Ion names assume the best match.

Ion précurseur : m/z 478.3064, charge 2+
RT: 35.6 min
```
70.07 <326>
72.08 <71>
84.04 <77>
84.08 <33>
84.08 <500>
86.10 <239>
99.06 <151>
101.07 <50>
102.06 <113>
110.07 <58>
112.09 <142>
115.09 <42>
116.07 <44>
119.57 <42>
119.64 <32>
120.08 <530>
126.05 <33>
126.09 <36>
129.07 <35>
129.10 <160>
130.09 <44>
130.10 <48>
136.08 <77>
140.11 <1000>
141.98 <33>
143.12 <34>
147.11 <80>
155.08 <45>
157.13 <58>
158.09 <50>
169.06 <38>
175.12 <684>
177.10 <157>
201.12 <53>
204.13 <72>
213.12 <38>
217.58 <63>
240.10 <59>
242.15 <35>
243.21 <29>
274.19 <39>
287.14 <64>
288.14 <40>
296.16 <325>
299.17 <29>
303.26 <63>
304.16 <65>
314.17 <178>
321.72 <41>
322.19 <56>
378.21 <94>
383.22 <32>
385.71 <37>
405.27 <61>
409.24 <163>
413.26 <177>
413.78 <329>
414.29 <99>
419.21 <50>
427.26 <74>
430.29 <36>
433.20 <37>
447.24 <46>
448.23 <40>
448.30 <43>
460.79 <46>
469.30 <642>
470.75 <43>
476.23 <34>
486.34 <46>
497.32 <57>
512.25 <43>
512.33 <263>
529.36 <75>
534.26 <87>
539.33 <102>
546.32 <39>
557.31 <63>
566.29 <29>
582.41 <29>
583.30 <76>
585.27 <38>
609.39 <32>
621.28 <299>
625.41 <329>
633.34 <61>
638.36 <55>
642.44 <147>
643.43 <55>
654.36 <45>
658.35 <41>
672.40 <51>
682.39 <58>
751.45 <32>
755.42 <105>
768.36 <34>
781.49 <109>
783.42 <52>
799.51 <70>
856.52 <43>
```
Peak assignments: imm(V) = 72.08, imm(E-18) = 84.04, imm(L/I) = 86.10, a1 = 102.06, imm(R-17) = 112.09, y1-17 = 158.09, y1 = 175.12, b2-18 = 296.16, b2 = 314.17, y5^2+ = 321.72, y6-17^2+ = 405.27, b3-18 = 409.24, y3-17 = 413.26, y6^2+ = 413.78, b3 = 427.26, y3 = 430.29, prec-18^2+ = 469.30, y4-17 = 512.33, y4 = 529.36, y5-17 = 625.41, y5 = 642.44, b6 = 781.49
Top candidate: EK(+56.03)LVVRR (90%)
Mods: propionylation on K2
Calculated monoisotopic mass: 954.5974 Da
Cleavages seen: 5 of 6
Source protein: Protein-glutamine gamma-glutamyltransferase 2 (TGM2, P21980)
Residues: 29-35
Neutral mass: 954.598 Da
Stretches of unproven order: V5-R6

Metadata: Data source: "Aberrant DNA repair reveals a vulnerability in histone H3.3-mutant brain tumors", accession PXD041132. The sample analysed here came from Homo sapiens. Sample conditions: strain: U2OS; material: cells (histone gel bands from total extract). Cleavage enzyme: trypsin. Mass spectrometer: Q Exactive HF. Fragmentation method: HCD.